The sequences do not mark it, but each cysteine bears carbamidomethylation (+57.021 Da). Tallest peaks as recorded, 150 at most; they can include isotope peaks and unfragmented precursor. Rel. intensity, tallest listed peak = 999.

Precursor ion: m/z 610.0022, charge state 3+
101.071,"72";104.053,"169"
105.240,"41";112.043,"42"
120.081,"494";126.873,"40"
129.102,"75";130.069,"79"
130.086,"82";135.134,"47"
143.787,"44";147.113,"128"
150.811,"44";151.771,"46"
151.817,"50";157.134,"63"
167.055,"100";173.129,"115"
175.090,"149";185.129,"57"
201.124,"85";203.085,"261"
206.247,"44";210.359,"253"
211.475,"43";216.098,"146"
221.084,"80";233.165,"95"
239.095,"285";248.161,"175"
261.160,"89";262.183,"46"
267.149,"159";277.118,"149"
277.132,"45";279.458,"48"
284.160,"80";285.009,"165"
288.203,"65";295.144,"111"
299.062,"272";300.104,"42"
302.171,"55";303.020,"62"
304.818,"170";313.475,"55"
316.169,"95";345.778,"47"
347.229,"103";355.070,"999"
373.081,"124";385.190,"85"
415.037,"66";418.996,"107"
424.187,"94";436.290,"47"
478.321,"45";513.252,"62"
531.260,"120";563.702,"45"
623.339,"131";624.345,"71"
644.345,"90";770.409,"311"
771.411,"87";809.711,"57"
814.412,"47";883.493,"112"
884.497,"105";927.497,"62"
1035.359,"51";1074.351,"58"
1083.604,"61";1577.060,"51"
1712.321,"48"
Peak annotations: 147.113 y1, 248.161 y2, 347.229 y3, 623.339 y5, 770.409 y6, 883.493 y7, 1083.604 y9, 203.085 b2, 316.169 b3, 531.260 b5, 644.345 b6, 129.102 y1-H2O, 130.086 y1-NH3, 385.190 b4-H2O, 513.252 b5-H2O, 814.412 b8-H2O, 927.497 b9-H2O, 175.090 a2, 284.160 int ITS-H2O, 302.171 int ITS, 424.187 int FFE, 101.071 imm. Q, 104.053 imm. M, 120.081 imm. F, 624.345 y5 iso1, 771.411 y6 iso1, 884.497 y7 iso1
Rank 1: MALSQITSLLFFEVTK, 0.99
Mods: none; Elemental formula: C85H138N18O24S; Calculated monoisotopic mass: 1826.9852 Da; Mass error: -0.2 ppm; Intensity explained: 40%; Backbone bonds with an ion: 11 of 15; Neutral mass: 1826.985 Da; Stretches of unproven order: M1-A2, S4-Q5, S8-L9, F12-E13

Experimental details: The proteins were cleaved with trypsin. Spectra from Q Exactive.